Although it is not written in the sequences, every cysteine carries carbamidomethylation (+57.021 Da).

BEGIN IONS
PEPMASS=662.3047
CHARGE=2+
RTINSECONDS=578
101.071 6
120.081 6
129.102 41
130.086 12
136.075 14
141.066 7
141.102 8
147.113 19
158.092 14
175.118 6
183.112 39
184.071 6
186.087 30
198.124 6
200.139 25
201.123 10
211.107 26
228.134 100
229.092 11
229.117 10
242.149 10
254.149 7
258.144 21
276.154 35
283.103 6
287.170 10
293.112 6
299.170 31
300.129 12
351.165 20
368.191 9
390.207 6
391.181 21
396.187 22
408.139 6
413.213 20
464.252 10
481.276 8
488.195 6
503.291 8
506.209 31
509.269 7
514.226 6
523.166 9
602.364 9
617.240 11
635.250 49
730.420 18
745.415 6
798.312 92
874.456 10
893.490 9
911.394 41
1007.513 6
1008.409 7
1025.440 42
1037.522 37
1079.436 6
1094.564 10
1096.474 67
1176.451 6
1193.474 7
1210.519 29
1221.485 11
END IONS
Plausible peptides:
1. INANLYEDDEK, 99%
Modified residues: none
Error: -3.2 ppm
From protein: Lysosome membrane protein 2-B (lmpB, Q9BKJ9)
Protein's organism: Dictyostelium discoideum
Neutral mass: 1322.595 Da
Order taken from the database: none
Annotation:
  129.10 y1-H2O
  130.09 y1-NH3
  136.08 immonium Y
  147.11 y1
  158.09 int NA-CO
  186.09 int NA
  200.14 a2
  211.11 b2-NH3
  228.13 b2
  258.14 y2-H2O
  276.15 y2
  293.11 int YE
  299.17 b3
  300.13 int NAN
  391.18 y3
  396.19 b4-NH3
  408.14 int YED
  413.21 b4
  488.20 y4-H2O
  506.21 y4
  509.27 b5-NH3
  523.17 int YEDD
  617.24 y5-H2O
  635.25 y5
  798.31 y6
  911.39 y7
  1008.41 y8-NH3
  1025.44 y8
  1096.47 y9
  1210.52 y10
Probable co-eluting peptide: NNSNYGAVLTNR (2+), giving y1 175.12, b2 229.09, y3 390.21, y4 503.29, y5 602.36, y7 730.42

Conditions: The study covers Dictyostelium discoideum and Salmonella enterica subsp. enterica serovar Typhimurium str. 14028S. Sample conditions: fraction: gel slice 3. Protease: trypsin. Recorded with HCD fragmentation (instrument: Q Exactive).